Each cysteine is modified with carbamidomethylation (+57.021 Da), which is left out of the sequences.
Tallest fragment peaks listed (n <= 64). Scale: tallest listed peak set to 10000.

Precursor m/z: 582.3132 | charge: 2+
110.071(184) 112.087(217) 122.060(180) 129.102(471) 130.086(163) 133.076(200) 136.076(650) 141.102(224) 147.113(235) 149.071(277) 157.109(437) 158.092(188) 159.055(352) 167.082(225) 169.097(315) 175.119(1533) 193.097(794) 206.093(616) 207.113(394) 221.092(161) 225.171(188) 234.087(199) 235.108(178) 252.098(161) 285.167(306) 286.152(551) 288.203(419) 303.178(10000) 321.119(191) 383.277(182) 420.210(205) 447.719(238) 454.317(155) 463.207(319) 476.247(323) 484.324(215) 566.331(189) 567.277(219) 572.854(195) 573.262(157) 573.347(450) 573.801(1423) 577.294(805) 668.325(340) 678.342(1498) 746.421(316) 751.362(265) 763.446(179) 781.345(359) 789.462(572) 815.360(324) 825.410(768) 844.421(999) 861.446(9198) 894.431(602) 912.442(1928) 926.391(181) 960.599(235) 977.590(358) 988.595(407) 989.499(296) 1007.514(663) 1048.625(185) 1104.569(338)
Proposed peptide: RLIAEYDQR
Probability correct: 99%
Modified residues: none | Calculated mass: 1162.6095 Da | Precursor error: +2.0 ppm | Species: Mus musculus | Residues whose order the peaks leave open: E5-Y6
Identified fragments: 112.087 [imm. R-NH3]; 136.076 [imm. Y]; 157.109 [y1-H2O]; 158.092 [y1-NH3]; 175.119 [y1]; 285.167 [y2-H2O]; 286.152 [y2-NH3]; 303.178 [y2]; 383.277 [b3]; 447.719 [y7(2+)]; 454.317 [b4]; 566.331 [b5-NH3]; 573.801 [prec-NH3(2+)]; 746.421 [b6]; 781.345 [y6]; 844.421 [b7-NH3]; 861.446 [b7]; 894.431 [y7]; 989.499 [b8]; 1007.514 [y8]

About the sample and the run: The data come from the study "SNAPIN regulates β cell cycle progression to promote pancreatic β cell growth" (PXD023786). Species of origin: Mus musculus. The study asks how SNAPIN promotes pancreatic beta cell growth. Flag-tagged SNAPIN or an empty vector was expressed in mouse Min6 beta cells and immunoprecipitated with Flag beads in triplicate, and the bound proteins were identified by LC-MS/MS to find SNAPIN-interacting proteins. Sample conditions: strain: Min6; material: pancreatic beta cell line cells; treatment: anti-Flag pull-down; extract: Flag immunoprecipitation eluate. Digest: trypsin. Setup: Orbitrap Fusion Lumos, HCD.